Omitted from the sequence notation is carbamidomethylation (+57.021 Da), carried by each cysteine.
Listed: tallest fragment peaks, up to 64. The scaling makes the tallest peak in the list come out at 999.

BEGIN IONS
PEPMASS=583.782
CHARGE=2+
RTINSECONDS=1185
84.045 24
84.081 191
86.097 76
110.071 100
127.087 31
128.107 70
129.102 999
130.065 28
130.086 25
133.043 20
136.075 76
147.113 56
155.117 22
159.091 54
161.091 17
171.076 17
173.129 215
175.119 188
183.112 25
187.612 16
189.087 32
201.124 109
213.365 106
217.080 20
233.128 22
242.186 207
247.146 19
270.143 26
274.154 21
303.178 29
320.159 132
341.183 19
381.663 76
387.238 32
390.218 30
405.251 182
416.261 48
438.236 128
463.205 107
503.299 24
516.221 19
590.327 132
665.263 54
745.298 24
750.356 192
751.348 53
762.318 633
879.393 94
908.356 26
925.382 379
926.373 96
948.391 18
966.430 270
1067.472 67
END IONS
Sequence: VTSECSSLQR (confidence 90%)
Modifications: only the fixed ones | Molecular formula: C45H79N15O19S | Calculated mass: 1165.5397 Da | From protein: General vesicular transport factor p115 (DPMN_035638, A0A9D4M7N3) | Protein's organism: Dreissena polymorpha | Order taken from the database: none
Peaks accounted for: immonium E-H2O = 84.045; immonium L/I = 86.097; immonium C(cam) = 133.043; a2 = 173.129; y1 = 175.119; b2-H2O = 183.112; b2 = 201.124; b3-H2O = 270.143; y2 = 303.178; y3 = 416.261; y4 = 503.299; y5 = 590.327; y6 = 750.356; y7 = 879.393; y8 = 966.430; y9 = 1067.472
Likely interfering peptide: LKYPSDCQR [z=2] - b2 = 242.186; b3 = 405.251; y3 = 463.205; y5 = 665.263; y6 = 762.318; y7 = 925.382

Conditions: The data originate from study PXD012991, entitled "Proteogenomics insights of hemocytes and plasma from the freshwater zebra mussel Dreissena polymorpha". Organism(s): Dreissena polymorpha. Proteins were cut into peptides with trypsin. Analysis was carried out on Q Exactive.